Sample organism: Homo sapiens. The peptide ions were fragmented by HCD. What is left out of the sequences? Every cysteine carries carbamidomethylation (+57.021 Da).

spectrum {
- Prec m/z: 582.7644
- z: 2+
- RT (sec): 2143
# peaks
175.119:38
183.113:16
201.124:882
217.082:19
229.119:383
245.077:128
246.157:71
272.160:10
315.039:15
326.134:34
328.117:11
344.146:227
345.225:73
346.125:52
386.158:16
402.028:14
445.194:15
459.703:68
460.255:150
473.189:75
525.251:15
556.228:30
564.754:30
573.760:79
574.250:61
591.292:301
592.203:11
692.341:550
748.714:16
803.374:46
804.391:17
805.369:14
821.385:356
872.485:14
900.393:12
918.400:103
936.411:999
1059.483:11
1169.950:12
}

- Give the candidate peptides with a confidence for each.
  DLDETMDVAR
Match confidence: 0.99

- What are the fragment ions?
  y1+ (175.119), y2+ (246.157), y3+ (345.225), y4+ (460.255), y5+ (591.292), y6+ (692.341), y7+ (821.385), y8+ (936.411), y9++ (525.251), b2+ (229.119), b3+ (344.146), b4+ (473.189), y7-H2O+ (803.374), y8-H2O+ (918.400), y8-H2O++ (459.703), b3-H2O+ (326.134), b5-H2O+ (556.228), a2+ (201.124), a4+ (445.194), parent-H2O++ (573.760), parent-NH3++ (574.250), DE-CO internal (217.082), DE internal (245.077), DET-H2O internal (328.117), DET internal (346.125)

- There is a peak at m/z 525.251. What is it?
  Assignment for m/z 525.251: y9++, i.e. the last 9 residues (LDETMDVAR), charge 2+.

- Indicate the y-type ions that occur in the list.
  y1, y2, y3, y4, y5, y6, y7, y8 and y9.

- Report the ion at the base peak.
  m/z 936.411 corresponds to y8+, i.e. the last 8 residues (DETMDVAR), charge 1+.